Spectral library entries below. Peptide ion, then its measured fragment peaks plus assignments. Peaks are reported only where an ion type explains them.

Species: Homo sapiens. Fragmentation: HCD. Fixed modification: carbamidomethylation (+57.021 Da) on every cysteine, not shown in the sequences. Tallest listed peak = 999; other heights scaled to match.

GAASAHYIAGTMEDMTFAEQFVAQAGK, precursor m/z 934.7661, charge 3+
120.081 633 immonium F
129.103 235 y1-H2O
130.086 87 y1-NH3
147.113 232 y1
186.125 93 y2-H2O
191.118 160 int(FA-CO)
200.102 104 b3
204.134 542 y2
219.112 437 int(FA)
275.171 635 y3
376.118 106 int(MED)
386.203 450 y4-NH3
403.227 135 y4
474.264 999 y5
573.335 191 y6
658.296 159 b7
688.302 145 b14^2
720.406 390 y7
771.379 159 b8
842.417 231 b9
848.465 175 y8
977.506 165 y9
1048.544 501 y10
Confidence in the match: high

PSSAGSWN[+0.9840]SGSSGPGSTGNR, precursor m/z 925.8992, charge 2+
157.097 86 a2
159.091 69 immonium W
175.119 191 y1
185.092 100 b2
254.113 154 b3-H2O
272.123 97 b3
325.150 107 b4-H2O
343.160 113 b4
346.181 93 y3
382.170 60 b5-H2O
447.229 105 y4
469.201 104 b6-H2O
487.213 87 b6
645.298 87 a7
655.281 104 b7-H2O
673.293 123 b7
682.794 59 y14^2
688.337 189 y7
745.359 183 y8
770.310 74 b8-H2O
788.316 247 b8
832.389 162 y9
916.896 252 precursor-H2O^2
919.421 129 y10
958.431 58 y11-H2O
976.442 323 y11
1063.472 733 y12
1160.494 63 y13-H2O
1178.502 999 y13
1364.578 346 y14
1451.612 199 y15
1508.634 258 y16
1579.668 96 y17
Confidence in the match: high

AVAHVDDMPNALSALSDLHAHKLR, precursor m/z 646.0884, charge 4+
171.113 141 b2
175.119 408 y1
283.140 177 int(PNA)
288.203 152 y2
379.210 116 b4
416.298 114 y3
437.773 150 y7^2
478.278 155 b5
538.802 182 y9^2
553.358 310 y4
595.346 216 y10^2
624.393 304 y5
630.865 162 y11^2
674.379 662 y12^2
708.330 496 b7
730.923 121 y13^2
744.372 867 b15-H2O^2
761.455 381 y6
811.379 143 a8
839.371 999 b8
874.539 158 y7
989.570 116 y8
1050.472 157 b10
1076.593 276 y9
Confidence in the match: high